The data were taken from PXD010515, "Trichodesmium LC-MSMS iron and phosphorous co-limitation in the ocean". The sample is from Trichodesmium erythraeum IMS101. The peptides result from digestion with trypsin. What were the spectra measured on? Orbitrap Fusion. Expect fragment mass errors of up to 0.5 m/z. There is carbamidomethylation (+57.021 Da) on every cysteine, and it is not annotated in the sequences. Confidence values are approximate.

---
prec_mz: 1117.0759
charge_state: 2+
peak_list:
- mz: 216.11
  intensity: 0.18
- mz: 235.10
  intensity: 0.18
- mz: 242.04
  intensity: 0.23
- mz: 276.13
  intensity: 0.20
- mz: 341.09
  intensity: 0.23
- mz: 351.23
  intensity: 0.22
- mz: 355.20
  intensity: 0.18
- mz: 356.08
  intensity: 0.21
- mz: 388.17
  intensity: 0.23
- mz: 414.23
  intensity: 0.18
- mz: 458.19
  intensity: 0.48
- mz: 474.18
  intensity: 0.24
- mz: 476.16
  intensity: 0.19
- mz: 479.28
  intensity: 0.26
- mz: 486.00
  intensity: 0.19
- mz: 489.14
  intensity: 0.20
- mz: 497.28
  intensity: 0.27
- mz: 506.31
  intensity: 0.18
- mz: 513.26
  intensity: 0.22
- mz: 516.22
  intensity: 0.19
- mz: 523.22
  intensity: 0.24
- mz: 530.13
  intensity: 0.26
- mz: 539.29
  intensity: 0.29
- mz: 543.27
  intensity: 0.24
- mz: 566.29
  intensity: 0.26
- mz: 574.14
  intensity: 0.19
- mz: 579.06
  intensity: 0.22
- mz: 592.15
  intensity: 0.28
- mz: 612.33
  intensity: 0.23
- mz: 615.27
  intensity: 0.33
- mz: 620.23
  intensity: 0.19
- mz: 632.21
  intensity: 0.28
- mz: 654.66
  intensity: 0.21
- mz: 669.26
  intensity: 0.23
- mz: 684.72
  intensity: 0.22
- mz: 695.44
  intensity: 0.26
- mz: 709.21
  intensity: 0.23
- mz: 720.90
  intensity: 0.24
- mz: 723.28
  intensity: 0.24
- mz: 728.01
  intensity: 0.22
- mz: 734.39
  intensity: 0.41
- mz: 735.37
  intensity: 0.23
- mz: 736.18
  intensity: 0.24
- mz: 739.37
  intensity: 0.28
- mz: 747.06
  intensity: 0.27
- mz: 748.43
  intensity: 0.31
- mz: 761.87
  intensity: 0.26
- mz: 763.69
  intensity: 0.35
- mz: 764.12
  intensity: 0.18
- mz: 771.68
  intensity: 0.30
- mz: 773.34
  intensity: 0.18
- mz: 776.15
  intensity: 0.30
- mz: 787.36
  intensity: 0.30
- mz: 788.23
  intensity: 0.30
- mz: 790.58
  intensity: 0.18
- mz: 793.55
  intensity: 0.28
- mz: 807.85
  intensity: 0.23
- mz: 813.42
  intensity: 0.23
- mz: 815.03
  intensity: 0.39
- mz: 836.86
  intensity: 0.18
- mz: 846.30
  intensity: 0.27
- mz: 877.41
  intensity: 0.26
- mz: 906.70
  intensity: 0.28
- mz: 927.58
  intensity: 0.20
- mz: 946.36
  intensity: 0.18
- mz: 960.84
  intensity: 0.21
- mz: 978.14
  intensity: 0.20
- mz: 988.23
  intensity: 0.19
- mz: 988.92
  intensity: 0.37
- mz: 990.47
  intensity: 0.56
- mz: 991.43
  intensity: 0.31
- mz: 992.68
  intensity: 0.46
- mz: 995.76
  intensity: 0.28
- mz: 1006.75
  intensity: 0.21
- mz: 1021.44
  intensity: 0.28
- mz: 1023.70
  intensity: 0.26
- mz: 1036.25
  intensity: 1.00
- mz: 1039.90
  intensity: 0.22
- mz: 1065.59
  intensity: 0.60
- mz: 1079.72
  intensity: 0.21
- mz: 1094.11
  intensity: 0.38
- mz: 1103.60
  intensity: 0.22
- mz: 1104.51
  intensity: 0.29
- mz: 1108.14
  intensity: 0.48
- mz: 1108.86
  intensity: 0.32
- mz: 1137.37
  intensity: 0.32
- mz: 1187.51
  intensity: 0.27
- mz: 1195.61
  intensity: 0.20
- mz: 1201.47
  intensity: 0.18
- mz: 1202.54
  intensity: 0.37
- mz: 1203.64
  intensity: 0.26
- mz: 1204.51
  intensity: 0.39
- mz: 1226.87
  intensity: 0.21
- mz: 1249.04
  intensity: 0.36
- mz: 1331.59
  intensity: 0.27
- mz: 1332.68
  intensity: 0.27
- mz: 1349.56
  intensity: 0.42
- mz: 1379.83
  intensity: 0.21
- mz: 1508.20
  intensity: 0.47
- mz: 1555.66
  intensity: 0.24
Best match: FQAGVGTQLEVIQQETDLTR
Confidence in the match: strong
Chemical formula: C96H157N27O34
Theoretical neutral mass: 2232.1386 Da
Explained intensity: 15%
Bonds covered: 5 of 19
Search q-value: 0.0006
Organism: Trichodesmium erythraeum
Order taken from the database: F1-L9, E15-R20
What each peak is:
- y6, 734.39
- y8, 990.47
- y9, 1103.60
- y10, 1202.54
- y11, 1331.59
- b6-NH3, 543.27
- b2 or y2, 276.13
- prec-H2O^2+, 1108.14
- prec-NH3^2+, 1108.86
- y6 13C, 735.37
- y8 13C, 991.43
- y10 13C, 1203.64
- y11 13C, 1332.68